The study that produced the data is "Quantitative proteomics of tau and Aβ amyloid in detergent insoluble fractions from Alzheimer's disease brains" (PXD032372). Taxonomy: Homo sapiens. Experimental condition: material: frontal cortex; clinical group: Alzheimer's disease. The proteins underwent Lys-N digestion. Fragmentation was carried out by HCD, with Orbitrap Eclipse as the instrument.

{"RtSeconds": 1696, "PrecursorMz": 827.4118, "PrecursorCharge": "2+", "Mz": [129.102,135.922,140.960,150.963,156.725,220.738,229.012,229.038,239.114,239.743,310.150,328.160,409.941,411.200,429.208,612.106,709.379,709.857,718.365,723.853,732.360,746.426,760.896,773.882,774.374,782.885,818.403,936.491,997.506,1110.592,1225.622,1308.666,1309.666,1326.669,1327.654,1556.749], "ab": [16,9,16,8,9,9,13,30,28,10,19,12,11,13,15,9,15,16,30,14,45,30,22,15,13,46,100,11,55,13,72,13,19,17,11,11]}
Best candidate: KGERQSPVDIDTHTA (good)
Formula: C68H112N22O26
Precursor mass error: -1.7 ppm
Matched intensity: 64%
Backbone bonds with an ion: 6 of 14
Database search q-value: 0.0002
Protein's organism: Homo sapiens
Peak assignments:
  818.403 parent-H2O(2+)
  1225.622 b11
  997.506 b9
  782.885 b14(2+)
  732.360 b13(2+)
  239.114 internal TH
  310.150 y3-H2O
  1309.666 b12-H2O isotope
  1326.669 b12
  429.208 y4
  773.882 b14-H2O(2+)
  723.853 b13-NH3(2+)
  1110.592 b10
  1308.666 b12-H2O
  774.374 b14-NH3(2+)
  411.200 y4-H2O
  328.160 y3